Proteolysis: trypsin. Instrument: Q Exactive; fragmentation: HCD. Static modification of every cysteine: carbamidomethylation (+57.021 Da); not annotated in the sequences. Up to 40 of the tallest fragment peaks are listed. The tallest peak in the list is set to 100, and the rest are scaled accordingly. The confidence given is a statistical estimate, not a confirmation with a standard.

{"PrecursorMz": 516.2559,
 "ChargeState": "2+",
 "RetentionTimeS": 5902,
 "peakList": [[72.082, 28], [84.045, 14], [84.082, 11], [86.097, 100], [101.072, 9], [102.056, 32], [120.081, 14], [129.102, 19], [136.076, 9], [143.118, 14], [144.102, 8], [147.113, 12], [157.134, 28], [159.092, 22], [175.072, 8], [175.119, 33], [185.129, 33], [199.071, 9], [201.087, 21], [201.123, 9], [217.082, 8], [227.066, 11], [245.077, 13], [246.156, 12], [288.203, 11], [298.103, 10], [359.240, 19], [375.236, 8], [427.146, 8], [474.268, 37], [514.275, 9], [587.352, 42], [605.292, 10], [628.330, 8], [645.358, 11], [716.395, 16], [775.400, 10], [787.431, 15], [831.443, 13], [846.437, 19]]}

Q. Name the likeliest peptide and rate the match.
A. EDAELDLAR (99%)

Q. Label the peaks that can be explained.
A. 84.045 immonium E-H2O, 86.097 immonium L/I, 102.056 a1, 157.134 int(LA-CO), 175.119 y1, 185.129 int(LA), 201.087 int(AE), 217.082 a2, 227.066 b2-H2O, 245.077 b2, 246.156 y2, 298.103 b3-H2O, 359.240 y3, 427.146 b4-H2O, 474.268 y4, 587.352 y5, 716.395 y6, 787.431 y7

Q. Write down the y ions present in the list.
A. y1, y2, y3, y4, y5, y6 and y7.